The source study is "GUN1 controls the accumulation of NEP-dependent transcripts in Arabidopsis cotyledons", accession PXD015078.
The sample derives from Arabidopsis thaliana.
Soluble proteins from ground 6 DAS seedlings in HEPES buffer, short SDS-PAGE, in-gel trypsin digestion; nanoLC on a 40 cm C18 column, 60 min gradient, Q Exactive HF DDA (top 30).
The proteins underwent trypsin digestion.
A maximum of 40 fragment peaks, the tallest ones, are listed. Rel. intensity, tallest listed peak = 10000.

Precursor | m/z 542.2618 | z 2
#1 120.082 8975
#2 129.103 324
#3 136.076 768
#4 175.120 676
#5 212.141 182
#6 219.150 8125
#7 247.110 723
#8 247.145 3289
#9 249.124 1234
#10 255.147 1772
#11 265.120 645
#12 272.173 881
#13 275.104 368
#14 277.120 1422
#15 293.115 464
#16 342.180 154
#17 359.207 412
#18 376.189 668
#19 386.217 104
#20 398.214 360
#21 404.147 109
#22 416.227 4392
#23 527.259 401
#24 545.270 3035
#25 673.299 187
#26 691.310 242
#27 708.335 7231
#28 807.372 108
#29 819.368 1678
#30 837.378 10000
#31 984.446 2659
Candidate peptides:
* VFEYEGSPR, almost certain, 99%
Elemental formula: C49H70N12O16; Theoretical neutral mass: 1082.5033 Da; Precursor error: +5.3 ppm; Backbone bonds with an ion: 8 of 8; Order not shown by the fragments: none
Annotated peaks: {"Imm-F": 120.082, "Imm-Y": 136.076, "y1": 175.120, "a2": 219.150, "b2": 247.145, "int. FE-CO": 249.124, "y2-NH3": 255.147, "int. EY-CO": 265.120, "y2": 272.173, "int. EY-H2O": 275.104, "int. FE": 277.120, "int. EY": 293.115, "y3-NH3": 342.180, "y3": 359.207, "b3": 376.189, "y4-H2O": 398.214, "y4": 416.227, "y5-H2O": 527.259, "y5": 545.270, "y6-NH3": 691.310, "y6": 708.335, "y7-H2O": 819.368, "y7": 837.378, "y8": 984.446}